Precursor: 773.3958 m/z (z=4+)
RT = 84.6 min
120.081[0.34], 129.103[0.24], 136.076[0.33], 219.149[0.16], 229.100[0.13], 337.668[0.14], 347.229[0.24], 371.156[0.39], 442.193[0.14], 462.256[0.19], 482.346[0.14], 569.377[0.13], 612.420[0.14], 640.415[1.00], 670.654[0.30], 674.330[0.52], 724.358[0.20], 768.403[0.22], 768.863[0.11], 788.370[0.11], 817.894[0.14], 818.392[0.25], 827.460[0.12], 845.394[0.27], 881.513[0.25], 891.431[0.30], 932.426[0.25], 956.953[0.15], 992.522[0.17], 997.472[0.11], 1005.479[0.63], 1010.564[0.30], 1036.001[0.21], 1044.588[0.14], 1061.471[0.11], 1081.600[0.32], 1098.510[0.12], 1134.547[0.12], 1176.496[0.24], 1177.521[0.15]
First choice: RVIISAPSADAPMFVMGVNHEKYDN(deam)SLK
Assignment confidence: confident
Chemical formula: C136H216N36O42S2
Precursor error: +7.3 ppm
Matched intensity: 69%
Order not fixed by the main ion series: R1-I4, P7-A9, V15-G17, V18-N19, H20-D24, S26-K28
Fragment ions:
120.081[0.34] immonium F, 129.103[0.24] y1-H2O, 136.076[0.33] immonium Y, 219.149[0.16] none, 229.100[0.13] PM internal, 337.668[0.14] none, 347.229[0.24] y3, 371.156[0.39] PSAD internal, 442.193[0.14] PSADA internal, 462.256[0.19] y4, 482.346[0.14] b4, 569.377[0.13] b5, 612.420[0.14] a6, 640.415[1.00] b6, 670.654[0.30] y17 3+, 674.330[0.52] y11 2+, 724.358[0.20] none, 768.403[0.22] none, 768.863[0.11] none, 788.370[0.11] none, 817.894[0.14] y14 2+, 818.392[0.25] y14 2+ isotope, 827.460[0.12] none, 845.394[0.27] none, 881.513[0.25] none, 891.431[0.30] y15 2+, 932.426[0.25] none, 956.953[0.15] y16 2+, 992.522[0.17] none, 997.472[0.11] none, 1005.479[0.63] y17 2+, 1010.564[0.30] b10, 1036.001[0.21] none, 1044.588[0.14] none, 1061.471[0.11] none, 1081.600[0.32] b11, 1098.510[0.12] y19 2+, 1134.547[0.12] y9, 1176.496[0.24] none, 1177.521[0.15] none

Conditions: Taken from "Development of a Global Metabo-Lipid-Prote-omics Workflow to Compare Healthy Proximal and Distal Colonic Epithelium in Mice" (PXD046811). Organism of origin: Mus musculus. Sample details: genotype: wild type; health: healthy. The protease here was trypsin. Precursors were fragmented using HCD; instrument: Q Exactive HF-X.